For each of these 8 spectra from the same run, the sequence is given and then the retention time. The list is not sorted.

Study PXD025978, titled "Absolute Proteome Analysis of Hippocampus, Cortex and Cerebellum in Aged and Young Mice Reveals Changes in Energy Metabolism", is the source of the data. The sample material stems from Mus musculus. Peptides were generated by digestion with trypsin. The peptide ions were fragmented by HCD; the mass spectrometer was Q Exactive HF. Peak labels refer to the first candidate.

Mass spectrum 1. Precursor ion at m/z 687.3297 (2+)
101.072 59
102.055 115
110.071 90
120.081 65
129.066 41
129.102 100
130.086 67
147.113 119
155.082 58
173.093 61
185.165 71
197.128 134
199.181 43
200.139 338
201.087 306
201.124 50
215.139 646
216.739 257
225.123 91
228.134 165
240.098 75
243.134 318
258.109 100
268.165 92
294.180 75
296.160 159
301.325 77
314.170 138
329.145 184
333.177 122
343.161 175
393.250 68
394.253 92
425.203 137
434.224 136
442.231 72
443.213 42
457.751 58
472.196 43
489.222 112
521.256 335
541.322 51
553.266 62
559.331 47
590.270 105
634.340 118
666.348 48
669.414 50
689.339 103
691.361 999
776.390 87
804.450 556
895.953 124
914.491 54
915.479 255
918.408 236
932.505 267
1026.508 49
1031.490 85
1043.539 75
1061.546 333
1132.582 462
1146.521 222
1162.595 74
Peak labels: 200.139 a2, 228.134 b2, 343.161 b3, 472.196 y4-NH3, 489.222 y4, 553.266 b5-NH3, 590.270 y5, 689.339 y6, 918.408 y8, 1031.490 y9, 1146.521 y10
Candidate peptides: {"NIDINDVTPNCR": "high, 99%"}
Probably mixed in: ELAEQLGLSTGEK/2 at m/z 687.86, with 147.113 y1, 243.134 b2, 314.170 b3, 333.177 y3, 434.224 y4, 443.213 b4, 521.256 y5, 634.340 y6, 691.361 y7, 932.505 y9, 1061.546 y10, 1132.582 y11
Recorded at 62.4 min

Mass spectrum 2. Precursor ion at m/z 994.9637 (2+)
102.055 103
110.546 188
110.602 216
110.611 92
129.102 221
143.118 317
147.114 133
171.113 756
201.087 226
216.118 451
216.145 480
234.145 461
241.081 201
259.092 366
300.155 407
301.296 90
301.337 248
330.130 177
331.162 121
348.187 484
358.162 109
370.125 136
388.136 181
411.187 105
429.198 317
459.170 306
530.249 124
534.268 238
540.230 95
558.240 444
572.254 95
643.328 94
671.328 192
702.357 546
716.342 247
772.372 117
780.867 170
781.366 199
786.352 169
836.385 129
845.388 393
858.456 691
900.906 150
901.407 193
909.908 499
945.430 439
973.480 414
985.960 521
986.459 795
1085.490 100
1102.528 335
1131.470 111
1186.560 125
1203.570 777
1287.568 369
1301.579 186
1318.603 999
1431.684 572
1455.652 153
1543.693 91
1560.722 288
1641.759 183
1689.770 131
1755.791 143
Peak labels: 102.055 E immonium, 129.102 y1-H2O, 143.118 a2, 147.114 y1, 171.113 b2, 201.087 AE internal, 234.145 y2, 241.081 EE-H2O internal, 259.092 EE internal, 300.155 b3, 330.130 AEE internal, 331.162 y3-NH3, 348.187 y3, 358.162 ELD internal, 370.125 EEE-H2O internal, 388.136 EEE internal, 411.187 b4-H2O, 429.198 b4, 459.170 AEEE internal, 530.249 a5, 534.268 y4, 540.230 b5-H2O, 558.240 b5, 643.328 a6, 671.328 b6, 702.357 y6, 716.342 y12 2+, 780.867 y13 2+, 781.366 y13 2+ 13C, 786.352 b7, 836.385 y14-H2O 2+, 845.388 y14 2+, 858.456 y7, 900.906 y15-H2O 2+, 901.407 y15-H2O 2+ 13C, 909.908 y15 2+, 945.430 y16 2+, 973.480 y8, 985.960 p-H2O 2+, 986.459 p-H2O 2+ 13C, 1085.490 y9-NH3, 1102.528 y9, 1131.470 b10, 1203.570 y10, 1287.568 b11, 1301.579 y11-NH3, 1318.603 y11, 1431.684 y12, 1455.652 b13, 1543.693 y13-NH3, 1560.722 y13, 1689.770 y14, 1755.791 b15
Candidate peptides: {"VAEEELDTEDRPAWNSK": "high, 99%"}
Recorded at 49.1 min

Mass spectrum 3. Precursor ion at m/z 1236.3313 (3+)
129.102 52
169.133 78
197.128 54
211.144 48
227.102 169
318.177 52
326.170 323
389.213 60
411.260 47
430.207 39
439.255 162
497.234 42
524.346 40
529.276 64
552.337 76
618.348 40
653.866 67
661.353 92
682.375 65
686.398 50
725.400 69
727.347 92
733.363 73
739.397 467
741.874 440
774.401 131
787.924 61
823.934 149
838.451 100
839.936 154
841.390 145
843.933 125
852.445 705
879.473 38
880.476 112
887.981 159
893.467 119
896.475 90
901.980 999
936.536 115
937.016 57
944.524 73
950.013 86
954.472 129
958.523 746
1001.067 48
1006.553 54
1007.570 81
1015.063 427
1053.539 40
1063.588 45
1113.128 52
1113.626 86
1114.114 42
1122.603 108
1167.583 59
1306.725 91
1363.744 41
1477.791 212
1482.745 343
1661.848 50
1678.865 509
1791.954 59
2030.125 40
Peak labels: 129.102 a2, 169.133 VP-CO internal, 197.128 VP internal, 211.144 PL internal, 227.102 PE internal, 318.177 y3, 326.170 PEV internal, 389.213 y4, 430.207 PAFN internal, 439.255 PEVI internal, 529.276 PAFNV internal, 552.337 PEVIL internal, 618.348 b11 2+, 653.866 b12 2+, 682.375 b13 2+, 686.398 b6, 727.347 y8, 733.363 y15-NH3 2+, 739.397 b14 2+, 741.874 y15 2+, 787.924 b15 2+, 839.936 y17 2+, 841.390 y9, 843.933 b16-NH3 2+, 852.445 b16 2+, 893.467 b17-NH3 2+, 896.475 y18 2+, 901.980 b17 2+, 936.536 b8, 950.013 b18-NH3 2+, 954.472 y10, 958.523 b18 2+, 1006.553 b19-NH3 2+, 1007.570 b9, 1015.063 b19 2+, 1053.539 y11, 1063.588 b20 2+, 1113.128 b21 2+, 1113.626 b21 2+ 13C, 1122.603 b10, 1167.583 y12, 1306.725 b12, 1363.744 b13, 1477.791 b14, 1482.745 y15, 1661.848 y17-NH3, 1678.865 y17, 1791.954 y18
Candidate peptides: {"GVPLYRHIADLAGNPEVILPVPAFNVINGGSHAGNK": "high, 99%"}
Recorded at 104.4 min

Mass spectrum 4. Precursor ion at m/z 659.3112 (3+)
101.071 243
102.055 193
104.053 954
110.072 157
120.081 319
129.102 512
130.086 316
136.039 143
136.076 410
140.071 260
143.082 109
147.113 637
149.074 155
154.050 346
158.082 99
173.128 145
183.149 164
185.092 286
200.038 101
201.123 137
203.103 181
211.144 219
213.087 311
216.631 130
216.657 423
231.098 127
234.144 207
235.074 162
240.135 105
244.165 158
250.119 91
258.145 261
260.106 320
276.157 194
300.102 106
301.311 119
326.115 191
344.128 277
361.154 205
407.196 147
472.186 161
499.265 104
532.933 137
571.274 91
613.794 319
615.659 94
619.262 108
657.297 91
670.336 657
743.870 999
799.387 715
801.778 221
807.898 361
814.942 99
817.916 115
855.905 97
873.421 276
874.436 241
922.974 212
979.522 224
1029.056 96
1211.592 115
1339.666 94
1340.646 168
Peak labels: 101.071 Q immonium, 102.055 a1, 104.053 M immonium, 120.081 F immonium, 129.102 y1-H2O, 130.086 y1-NH3, 136.076 Y immonium, 147.113 y1, 203.103 a2, 213.087 b2-H2O, 231.098 b2, 258.145 y2-H2O, 260.106 MQ internal, 276.157 y2, 344.128 b3-H2O, 361.154 TMQ internal, 407.196 y3, 472.186 b4-H2O, 499.265 y8 2+, 613.794 y10 2+, 619.262 b5-H2O, 657.297 y5, 670.336 y11 2+, 743.870 y12 2+, 799.387 y13-NH3 2+, 807.898 y13 2+, 873.421 y14 2+, 1339.666 y11
Candidate peptides: {"ETMQFLNDRLASYMEK": "high, 99%"}
Recorded at 85.6 min

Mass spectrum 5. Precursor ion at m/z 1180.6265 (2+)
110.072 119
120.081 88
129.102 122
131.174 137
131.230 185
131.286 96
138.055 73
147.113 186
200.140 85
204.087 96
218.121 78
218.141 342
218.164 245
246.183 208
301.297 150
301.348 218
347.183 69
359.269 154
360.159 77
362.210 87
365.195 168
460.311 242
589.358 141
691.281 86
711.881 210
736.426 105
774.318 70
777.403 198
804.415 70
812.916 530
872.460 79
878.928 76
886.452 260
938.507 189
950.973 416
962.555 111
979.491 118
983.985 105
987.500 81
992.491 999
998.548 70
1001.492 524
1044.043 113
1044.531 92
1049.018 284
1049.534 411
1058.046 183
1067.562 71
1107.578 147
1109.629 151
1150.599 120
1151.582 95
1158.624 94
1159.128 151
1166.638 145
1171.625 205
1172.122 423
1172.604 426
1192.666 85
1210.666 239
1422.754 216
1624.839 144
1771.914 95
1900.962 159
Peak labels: 110.072 H immonium, 120.081 F immonium, 129.102 y1-H2O, 147.113 y1, 200.140 a2, 246.183 y2, 347.183 b3-H2O, 359.269 y3, 362.210 LFT internal, 365.195 b3, 460.311 y4, 589.358 y5, 691.281 PDMAFE internal, 711.881 b13 2+, 736.426 y6, 777.403 b14 2+, 804.415 b15-NH3 2+, 812.916 b15 2+, 886.452 b16 2+, 938.507 y8, 950.973 b17 2+, 962.555 b9, 992.491 b18-H2O 2+, 998.548 y18 2+, 1001.492 b18 2+, 1049.534 b19-NH3 2+, 1058.046 b19 2+, 1107.578 b20 2+, 1109.629 b10, 1150.599 y10, 1171.625 p-H2O 2+, 1172.122 p-NH3 2+, 1192.666 b11-H2O, 1210.666 b11, 1422.754 b13, 1624.839 b15, 1771.914 b16, 1900.962 b17
Candidate peptides: {"NIHGIRTGLFTPDMAFETIVK": "high, 99%"}
Recorded at 97.9 min

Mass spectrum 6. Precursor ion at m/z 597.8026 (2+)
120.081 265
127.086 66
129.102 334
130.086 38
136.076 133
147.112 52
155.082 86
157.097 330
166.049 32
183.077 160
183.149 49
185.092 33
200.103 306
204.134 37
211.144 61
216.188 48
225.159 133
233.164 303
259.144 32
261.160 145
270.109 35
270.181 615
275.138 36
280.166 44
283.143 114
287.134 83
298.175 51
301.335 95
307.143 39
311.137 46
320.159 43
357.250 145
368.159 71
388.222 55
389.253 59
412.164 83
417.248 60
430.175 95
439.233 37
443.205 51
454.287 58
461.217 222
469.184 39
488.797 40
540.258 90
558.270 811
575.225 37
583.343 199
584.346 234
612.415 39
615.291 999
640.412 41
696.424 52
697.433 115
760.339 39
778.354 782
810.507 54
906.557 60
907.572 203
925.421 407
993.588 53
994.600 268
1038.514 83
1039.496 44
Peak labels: 120.081 F immonium, 127.086 GP-CO internal, 129.102 a2, 130.086 y1-NH3, 136.076 Y immonium, 147.112 y1, 155.082 GP internal, 157.097 b2, 204.134 y2, 233.164 LF-CO internal, 261.160 LF internal, 270.181 b3, 283.143 FY-CO internal, 307.143 y3, 311.137 FY internal, 368.159 FYG internal, 389.253 a4, 412.164 PPGCG internal, 417.248 b4, 461.217 y5, 558.270 y6, 615.291 y7, 778.354 y8, 925.421 y9, 1038.514 y10
Candidate peptides: {"GVLFYGPPGCGK": "high, 99%"}
Probably mixed in: AQSPLLPEPLK/2 at m/z 596.85, with 200.103 b2, 287.134 b3, 357.250 y3, 583.343 y5, 696.424 y6
Recorded at 74.2 min

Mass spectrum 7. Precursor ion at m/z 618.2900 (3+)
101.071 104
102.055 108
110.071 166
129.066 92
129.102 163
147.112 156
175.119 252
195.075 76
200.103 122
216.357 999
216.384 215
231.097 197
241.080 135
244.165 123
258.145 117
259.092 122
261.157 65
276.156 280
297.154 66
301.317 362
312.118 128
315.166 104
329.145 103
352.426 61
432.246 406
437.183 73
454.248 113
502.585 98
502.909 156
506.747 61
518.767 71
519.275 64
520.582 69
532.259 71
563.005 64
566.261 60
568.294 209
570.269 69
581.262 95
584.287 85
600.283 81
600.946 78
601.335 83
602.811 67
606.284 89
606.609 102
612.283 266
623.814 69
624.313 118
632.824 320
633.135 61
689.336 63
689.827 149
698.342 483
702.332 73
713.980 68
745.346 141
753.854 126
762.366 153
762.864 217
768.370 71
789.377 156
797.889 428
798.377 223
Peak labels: 101.071 Q immonium, 102.055 a1, 175.119 y1, 231.097 a2, 241.080 b2-H2O, 259.092 b2, 312.118 b3-H2O, 329.145 EAQ internal, 454.248 y6 2+, 518.767 y7 2+, 532.259 y12 3+, 612.283 p-H2O 3+, 623.814 y9-H2O 2+, 624.313 y9-NH3 2+, 632.824 y9 2+, 689.336 y10-H2O 2+, 689.827 y10-NH3 2+, 698.342 y10 2+, 753.854 y11-NH3 2+, 762.366 y11 2+, 762.864 y11 2+ 13C, 789.377 y12-NH3 2+, 797.889 y12 2+
Candidate peptides: {"EEAQMEVEQYRRER": "high, 99%"}
Recorded at 30.9 min

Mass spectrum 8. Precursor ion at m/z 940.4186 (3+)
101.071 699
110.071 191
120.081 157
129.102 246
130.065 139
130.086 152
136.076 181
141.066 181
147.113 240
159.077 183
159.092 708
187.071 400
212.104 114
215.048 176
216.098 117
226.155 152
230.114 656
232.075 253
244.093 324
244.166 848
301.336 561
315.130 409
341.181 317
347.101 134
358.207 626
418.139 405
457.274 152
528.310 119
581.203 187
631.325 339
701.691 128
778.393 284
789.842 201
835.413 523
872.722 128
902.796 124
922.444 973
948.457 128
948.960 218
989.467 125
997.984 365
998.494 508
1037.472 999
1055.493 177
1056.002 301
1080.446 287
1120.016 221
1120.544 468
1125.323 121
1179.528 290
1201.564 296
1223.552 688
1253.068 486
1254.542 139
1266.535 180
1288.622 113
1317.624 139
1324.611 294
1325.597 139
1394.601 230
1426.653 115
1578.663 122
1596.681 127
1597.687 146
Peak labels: 101.071 Q immonium, 120.081 F immonium, 129.102 y1-H2O, 130.086 y1-NH3, 136.076 Y immonium, 147.113 y1, 159.077 a2, 159.092 W immonium, 187.071 b2, 212.104 NP internal, 216.098 SQ internal, 226.155 y2-H2O, 230.114 QT internal, 232.075 QC internal, 244.093 DQ internal, 244.166 y2, 315.130 b3, 341.181 y3-NH3, 347.101 DQC internal, 358.207 y3, 418.139 b4, 457.274 y4, 528.310 y5, 581.203 b5, 631.325 y6, 778.393 y7, 789.842 b14-H2O 2+, 835.413 y8, 922.444 y9, 948.457 y17 2+, 948.960 y17 2+ 13C, 989.467 y18-NH3 2+, 997.984 y18 2+, 998.494 y18 2+ 13C, 1037.472 y10, 1055.493 y19 2+, 1056.002 y19 2+ 13C, 1080.446 b9, 1120.016 y20 2+, 1179.528 b10, 1201.564 y21 2+, 1223.552 y11, 1253.068 y22 2+, 1266.535 b11, 1324.611 y12, 1394.601 b12, 1578.663 b14-H2O, 1596.681 b14, 1597.687 b14 13C
Candidate peptides: {"ADQCYEDVRVSQTTWDSGFCAVNPK": "high, 99%"}
Recorded at 82.9 min